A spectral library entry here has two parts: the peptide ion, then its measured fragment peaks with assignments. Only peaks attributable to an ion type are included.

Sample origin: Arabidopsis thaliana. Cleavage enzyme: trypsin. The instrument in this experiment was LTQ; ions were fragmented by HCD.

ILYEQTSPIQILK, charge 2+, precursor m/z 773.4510
101.071 22 Imm-Q
129.102 32 y(1)-H2O
130.086 16 y(1)-NH3
136.076 100 Imm-Y
147.113 41 y(1)
199.180 77 a(2)
227.175 81 b(2)
260.196 24 y(2)
339.203 15 int(PIQ)
406.197 40 int(LYE)
421.173 15 int(YEQ)
711.475 30 y(6)
798.509 22 y(7)
899.557 27 y(8)
1319.718 16 y(11)
Match confidence: high, 99%

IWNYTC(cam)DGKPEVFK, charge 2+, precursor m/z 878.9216
120.081 17 Imm-F
129.102 31 y(1)-H2O
130.086 17 y(1)-NH3
136.075 38 Imm-Y
147.112 34 y(1)
159.091 33 Imm-W
227.102 13 int(PE)
250.118 23 int(NY-CO)
272.175 72 a(2)
277.154 12 y(2)-NH3
278.113 19 int(NY)
294.180 57 y(2)
300.170 100 b(2)
301.127 35 int(WN)
326.170 15 int(PEV)
379.157 9 int(NYT)
393.248 21 y(3)
414.213 65 b(3)
549.280 10 a(4)
577.279 10 b(4)
590.781 9 y(10)++
619.344 91 y(5)
672.309 10 y(11)++
729.338 32 y(12)++
804.461 33 y(7)
822.378 22 y(13)++
919.483 15 y(8)
1079.511 32 y(9)
1180.563 56 y(10)
1343.622 26 y(11)
1457.670 38 y(12)
Match confidence: high, 99%